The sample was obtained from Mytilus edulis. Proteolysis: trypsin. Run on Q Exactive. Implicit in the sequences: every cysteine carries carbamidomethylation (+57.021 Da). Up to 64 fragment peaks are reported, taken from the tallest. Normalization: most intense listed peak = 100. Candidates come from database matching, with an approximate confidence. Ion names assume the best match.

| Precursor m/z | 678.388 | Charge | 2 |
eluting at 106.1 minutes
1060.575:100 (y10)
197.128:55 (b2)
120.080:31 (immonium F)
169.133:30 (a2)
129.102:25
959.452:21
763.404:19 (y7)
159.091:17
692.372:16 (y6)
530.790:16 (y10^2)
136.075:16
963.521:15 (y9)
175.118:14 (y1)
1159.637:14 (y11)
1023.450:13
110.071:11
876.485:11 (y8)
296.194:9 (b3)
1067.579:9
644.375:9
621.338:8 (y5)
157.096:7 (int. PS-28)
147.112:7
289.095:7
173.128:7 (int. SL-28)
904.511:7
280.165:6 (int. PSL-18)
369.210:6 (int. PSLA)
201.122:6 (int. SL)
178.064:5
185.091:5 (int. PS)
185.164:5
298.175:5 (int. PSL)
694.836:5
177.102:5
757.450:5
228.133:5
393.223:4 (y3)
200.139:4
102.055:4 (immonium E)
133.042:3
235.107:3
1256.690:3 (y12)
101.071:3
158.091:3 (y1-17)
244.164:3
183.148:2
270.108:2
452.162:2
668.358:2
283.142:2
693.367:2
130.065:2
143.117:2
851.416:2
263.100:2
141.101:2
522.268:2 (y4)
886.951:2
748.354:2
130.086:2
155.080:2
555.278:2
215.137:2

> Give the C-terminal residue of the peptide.
It is arginine (R).

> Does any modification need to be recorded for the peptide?
No reportable modification.

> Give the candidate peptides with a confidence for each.
VPVPSLAAVEAFR
Certainty: 0.99

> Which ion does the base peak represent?
The peak at m/z 1060.575 belongs to y10, i.e. the last 10 residues (PSLAAVEAFR), charge 1+.

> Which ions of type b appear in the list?
b2 and b3.

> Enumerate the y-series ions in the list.
y1, y3, y4, y5, y6, y7, y8, y9, y10, y11 and y12.

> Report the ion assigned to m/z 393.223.
m/z 393.223 is due to y3, that is, the last 3 residues (AFR), charge 1+.